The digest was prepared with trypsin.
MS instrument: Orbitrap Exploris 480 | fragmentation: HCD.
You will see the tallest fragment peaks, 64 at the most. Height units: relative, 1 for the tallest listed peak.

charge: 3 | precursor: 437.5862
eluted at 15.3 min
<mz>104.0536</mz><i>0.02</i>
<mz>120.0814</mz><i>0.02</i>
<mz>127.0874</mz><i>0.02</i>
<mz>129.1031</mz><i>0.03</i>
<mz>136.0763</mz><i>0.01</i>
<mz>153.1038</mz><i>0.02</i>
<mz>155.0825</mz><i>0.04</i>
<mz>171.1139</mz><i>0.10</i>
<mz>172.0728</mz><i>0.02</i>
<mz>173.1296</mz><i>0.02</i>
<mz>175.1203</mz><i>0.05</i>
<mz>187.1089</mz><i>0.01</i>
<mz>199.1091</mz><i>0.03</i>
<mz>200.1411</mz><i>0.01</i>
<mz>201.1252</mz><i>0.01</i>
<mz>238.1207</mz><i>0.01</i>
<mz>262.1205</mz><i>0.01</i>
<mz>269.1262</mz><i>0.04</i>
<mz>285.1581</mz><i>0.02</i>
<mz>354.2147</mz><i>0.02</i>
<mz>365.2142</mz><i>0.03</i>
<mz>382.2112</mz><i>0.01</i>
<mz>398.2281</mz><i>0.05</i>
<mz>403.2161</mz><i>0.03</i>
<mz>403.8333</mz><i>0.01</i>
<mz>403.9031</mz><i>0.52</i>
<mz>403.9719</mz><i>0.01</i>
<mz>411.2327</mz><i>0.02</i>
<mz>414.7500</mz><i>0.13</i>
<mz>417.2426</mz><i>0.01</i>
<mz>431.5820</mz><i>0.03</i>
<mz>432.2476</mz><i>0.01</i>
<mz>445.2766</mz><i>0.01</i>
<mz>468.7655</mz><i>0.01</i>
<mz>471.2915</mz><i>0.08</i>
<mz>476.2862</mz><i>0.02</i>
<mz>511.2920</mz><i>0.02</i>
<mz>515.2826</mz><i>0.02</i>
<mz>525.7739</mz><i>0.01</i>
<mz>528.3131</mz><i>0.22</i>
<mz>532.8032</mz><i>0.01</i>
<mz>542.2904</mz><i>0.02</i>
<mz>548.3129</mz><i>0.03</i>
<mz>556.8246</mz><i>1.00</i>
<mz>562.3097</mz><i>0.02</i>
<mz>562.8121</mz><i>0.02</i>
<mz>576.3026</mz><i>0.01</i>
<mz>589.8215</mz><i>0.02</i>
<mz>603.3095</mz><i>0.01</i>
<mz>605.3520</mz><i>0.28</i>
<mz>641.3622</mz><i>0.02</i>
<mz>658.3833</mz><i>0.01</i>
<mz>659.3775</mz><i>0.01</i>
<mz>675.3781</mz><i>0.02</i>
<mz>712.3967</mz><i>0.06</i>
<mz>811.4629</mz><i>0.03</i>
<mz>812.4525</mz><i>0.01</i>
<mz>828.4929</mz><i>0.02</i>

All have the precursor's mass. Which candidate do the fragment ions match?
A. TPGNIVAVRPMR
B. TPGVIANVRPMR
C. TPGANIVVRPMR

Chosen: A (TPGNIVAVRPMR). Matched b and y ions stand at 11 for A, 7 for B and 7 for C.

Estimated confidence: 0.99
Interpreted peaks:
- y10++, 556.8246
- y11+++, 403.9031
- y11++, 605.3520
- y9++, 528.3131
- y7++, 414.7500
- a2, 171.1139
- y8++, 471.2915
- y6-NH3, 712.3967
- y1, 175.1203
- int PG, 155.0825
- int PGN, 269.1262
- y10-NH3++, 548.3129
- y7-NH3, 811.4629
- y6++, 365.2142
- precursor-H2O+++, 431.5820
- b2, 199.1091
- y3, 403.2161
- y4-NH3, 542.2904
- int GN, 172.0728
- y5-NH3, 641.3622
- y7, 828.4929
- int PG-CO, 127.0874
- int GNI, 285.1581
- immonium M, 104.0536
- b3-H2O, 238.1207
- int PGNI, 382.2112
- y5, 658.3833